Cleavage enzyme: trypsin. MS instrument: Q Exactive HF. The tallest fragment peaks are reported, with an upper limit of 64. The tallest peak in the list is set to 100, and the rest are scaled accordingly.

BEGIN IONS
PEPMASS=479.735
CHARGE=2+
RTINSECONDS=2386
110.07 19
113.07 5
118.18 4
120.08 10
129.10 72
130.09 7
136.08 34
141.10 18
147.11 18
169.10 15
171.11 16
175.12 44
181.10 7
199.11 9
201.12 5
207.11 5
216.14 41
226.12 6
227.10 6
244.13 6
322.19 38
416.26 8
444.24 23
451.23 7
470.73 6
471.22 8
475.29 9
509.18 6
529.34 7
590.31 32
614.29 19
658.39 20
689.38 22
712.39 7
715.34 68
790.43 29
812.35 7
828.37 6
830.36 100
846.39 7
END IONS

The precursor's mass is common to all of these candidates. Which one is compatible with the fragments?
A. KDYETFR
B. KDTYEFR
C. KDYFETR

KDTYEFR, choice B. The b and y ions that match come to 5 for A, 7 for B and 4 for C.

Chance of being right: 99%
What each peak is:
| m/z | ion |
|---|---|
| 120.08 | immonium F |
| 136.08 | immonium Y |
| 175.12 | y1 |
| 226.12 | b2-H2O |
| 227.10 | b2-NH3 |
| 244.13 | b2 |
| 322.19 | y2 |
| 451.23 | y3 |
| 470.73 | parent-H2O^2+ |
| 471.22 | parent-NH3^2+ |
| 509.18 | int DTYE |
| 614.29 | y4 |
| 715.34 | y5 |
| 812.35 | y6-H2O |
| 830.36 | y6 |